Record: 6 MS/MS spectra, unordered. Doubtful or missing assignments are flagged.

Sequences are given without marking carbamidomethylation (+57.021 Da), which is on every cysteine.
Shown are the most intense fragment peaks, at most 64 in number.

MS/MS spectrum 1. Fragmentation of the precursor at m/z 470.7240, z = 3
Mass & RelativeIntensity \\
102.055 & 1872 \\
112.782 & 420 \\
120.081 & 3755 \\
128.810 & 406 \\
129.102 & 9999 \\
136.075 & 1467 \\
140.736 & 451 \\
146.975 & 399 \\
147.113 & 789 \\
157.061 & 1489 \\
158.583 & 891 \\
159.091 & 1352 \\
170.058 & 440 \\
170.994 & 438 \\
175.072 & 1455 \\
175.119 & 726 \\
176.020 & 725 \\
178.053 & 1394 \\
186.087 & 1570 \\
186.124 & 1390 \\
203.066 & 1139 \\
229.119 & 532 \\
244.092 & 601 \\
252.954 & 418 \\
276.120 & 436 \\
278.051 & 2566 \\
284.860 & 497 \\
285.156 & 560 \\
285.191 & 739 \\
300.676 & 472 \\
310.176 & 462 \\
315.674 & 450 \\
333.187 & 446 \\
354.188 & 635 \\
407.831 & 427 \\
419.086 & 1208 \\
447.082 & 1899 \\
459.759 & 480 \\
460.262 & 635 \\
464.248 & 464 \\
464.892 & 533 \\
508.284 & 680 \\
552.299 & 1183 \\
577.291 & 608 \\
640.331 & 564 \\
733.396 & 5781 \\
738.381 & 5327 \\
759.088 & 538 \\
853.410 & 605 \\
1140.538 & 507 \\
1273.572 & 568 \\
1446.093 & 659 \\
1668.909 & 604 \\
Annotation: no ion series assigned
Putative peptide: none found

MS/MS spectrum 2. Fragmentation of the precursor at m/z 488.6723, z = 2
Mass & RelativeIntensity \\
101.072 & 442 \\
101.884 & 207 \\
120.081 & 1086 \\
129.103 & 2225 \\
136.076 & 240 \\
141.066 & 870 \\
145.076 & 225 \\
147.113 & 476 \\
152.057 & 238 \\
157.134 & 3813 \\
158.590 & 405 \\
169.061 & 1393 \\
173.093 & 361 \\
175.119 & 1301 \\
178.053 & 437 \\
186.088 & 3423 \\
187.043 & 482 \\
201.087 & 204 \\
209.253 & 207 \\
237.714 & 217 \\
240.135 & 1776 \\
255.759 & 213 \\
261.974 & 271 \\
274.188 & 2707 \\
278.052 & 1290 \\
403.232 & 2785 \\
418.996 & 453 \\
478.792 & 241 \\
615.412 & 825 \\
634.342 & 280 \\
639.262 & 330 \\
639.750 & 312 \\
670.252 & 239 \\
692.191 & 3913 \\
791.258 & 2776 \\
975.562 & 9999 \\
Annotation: no ion series assigned
Putative peptide: no peptide assigned

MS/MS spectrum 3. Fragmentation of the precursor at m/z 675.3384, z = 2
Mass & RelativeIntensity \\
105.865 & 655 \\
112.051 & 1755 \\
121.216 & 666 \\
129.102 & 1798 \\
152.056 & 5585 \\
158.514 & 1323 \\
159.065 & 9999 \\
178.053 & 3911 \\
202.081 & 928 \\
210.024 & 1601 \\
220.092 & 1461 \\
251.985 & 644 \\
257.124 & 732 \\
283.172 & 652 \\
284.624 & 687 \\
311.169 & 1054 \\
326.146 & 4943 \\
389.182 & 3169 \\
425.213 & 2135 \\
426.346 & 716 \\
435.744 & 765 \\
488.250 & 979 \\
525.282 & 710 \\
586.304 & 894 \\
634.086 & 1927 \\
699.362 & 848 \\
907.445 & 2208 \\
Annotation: no ion series assigned
Putative peptide: unidentified

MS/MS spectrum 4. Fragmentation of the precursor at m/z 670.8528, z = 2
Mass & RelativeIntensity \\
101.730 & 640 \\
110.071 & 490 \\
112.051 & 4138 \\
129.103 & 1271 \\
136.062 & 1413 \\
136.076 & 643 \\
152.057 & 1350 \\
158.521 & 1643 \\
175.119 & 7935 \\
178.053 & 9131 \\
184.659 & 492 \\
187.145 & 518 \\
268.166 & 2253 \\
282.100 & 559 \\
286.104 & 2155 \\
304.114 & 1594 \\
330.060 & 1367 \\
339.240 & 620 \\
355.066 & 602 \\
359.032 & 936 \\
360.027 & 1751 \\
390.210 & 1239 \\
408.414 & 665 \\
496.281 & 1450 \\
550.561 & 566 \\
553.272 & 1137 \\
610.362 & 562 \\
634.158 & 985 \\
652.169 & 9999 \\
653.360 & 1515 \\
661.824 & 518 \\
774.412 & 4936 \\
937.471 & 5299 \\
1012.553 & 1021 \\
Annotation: no ion series assigned
Putative peptide: unassigned

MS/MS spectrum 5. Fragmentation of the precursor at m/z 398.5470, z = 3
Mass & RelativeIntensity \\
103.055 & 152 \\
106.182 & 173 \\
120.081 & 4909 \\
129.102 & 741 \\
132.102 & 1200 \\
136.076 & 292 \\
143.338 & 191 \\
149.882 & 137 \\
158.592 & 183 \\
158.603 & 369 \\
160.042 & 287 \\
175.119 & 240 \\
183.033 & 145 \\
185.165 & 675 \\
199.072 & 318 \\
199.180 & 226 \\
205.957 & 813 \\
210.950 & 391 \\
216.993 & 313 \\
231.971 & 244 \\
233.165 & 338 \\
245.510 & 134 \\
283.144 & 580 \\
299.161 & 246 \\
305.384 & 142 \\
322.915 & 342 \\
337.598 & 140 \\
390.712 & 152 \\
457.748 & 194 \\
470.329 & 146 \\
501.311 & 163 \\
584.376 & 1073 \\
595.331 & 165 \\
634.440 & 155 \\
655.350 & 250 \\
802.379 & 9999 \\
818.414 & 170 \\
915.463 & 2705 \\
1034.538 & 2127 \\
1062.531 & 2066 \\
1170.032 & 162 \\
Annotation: no ion series assigned
Putative peptide: no reliable match

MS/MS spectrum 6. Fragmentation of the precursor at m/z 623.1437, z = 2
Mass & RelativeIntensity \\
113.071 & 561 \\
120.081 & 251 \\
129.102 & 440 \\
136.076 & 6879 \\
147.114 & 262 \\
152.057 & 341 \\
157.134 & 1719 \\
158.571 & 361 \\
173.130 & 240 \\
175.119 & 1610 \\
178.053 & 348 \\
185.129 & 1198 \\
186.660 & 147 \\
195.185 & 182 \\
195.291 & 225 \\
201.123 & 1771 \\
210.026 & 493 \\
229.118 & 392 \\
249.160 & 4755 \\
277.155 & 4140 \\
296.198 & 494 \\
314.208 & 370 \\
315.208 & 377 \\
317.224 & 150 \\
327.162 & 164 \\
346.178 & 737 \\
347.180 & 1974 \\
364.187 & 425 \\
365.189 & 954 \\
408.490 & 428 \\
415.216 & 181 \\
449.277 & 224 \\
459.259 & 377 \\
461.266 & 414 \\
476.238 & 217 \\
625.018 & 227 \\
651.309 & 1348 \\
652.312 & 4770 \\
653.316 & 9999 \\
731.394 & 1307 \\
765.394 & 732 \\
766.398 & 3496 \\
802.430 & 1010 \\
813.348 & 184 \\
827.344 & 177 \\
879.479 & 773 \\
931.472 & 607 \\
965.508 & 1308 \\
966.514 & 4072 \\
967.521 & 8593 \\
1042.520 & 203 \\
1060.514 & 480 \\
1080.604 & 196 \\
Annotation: no ion series assigned
Putative peptide: not identified

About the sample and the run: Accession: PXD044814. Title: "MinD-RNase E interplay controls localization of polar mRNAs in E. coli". Biological source: Escherichia coli. The study asks which proteins localize E. coli mRNAs to the cell poles. Polar transcripts tagged with MS2 binding sites, or an untagged binding-site control, were expressed in a minicell-producing strain. Proteins bound to MS2-GFP were pulled down from purified minicells with anti-GFP and identified by LC-MS/MS. Minicells purified and lysed; anti-GFP pull-down of MS2-GFP-bound mRNA-protein complexes; on-bead trypsin digestion, C18 stage tips; nano-UPLC (Easy-nLC1000) 240-min gradient on Q Exactive Plus, HCD; MaxQuant/Perseus analysis. Digestion: trypsin. Which instrument? Q Exactive Plus. Processing: isotope clusters collapsed and converted to charge 1; other peaks left as measured.